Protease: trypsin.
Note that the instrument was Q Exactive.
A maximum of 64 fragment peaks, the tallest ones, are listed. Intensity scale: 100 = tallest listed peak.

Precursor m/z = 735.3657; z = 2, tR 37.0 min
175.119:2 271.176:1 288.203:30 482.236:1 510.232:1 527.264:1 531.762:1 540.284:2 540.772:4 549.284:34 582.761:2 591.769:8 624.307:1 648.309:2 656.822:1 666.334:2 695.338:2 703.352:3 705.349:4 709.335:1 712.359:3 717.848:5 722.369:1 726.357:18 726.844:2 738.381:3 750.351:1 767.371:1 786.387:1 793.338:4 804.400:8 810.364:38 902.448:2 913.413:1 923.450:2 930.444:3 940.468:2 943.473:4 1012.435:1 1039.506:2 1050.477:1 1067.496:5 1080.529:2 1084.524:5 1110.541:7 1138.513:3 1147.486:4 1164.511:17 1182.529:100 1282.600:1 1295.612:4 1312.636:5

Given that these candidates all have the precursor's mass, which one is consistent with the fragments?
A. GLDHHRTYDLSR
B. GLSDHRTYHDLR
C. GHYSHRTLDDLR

Chosen: B (GLSDHRTYHDLR). Match counts for b and y ions: 3 for A, 14 for B and 7 for C.

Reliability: 0.99
Matched peaks: 175.119 y1+, 271.176 y2-NH3+, 288.203 y2+, 482.236 a5+, 510.232 b5+, 540.284 y4+, 540.772 y8-NH3++, 549.284 y8++, 582.761 b10-H2O++, 591.769 b10++, 648.309 b11++, 666.334 b6+, 703.352 y5+, 726.357 precursor-H2O++, 750.351 b7-NH3+, 786.387 y6-H2O+, 804.400 y6+, 902.448 a8+, 913.413 b8-NH3+, 930.444 b8+, 943.473 y7-NH3+, 1039.506 a9+, 1050.477 b9-NH3+, 1067.496 b9+, 1080.529 y8-NH3+, 1164.511 b10-H2O+, 1182.529 b10+, 1282.600 y10-NH3+, 1295.612 b11+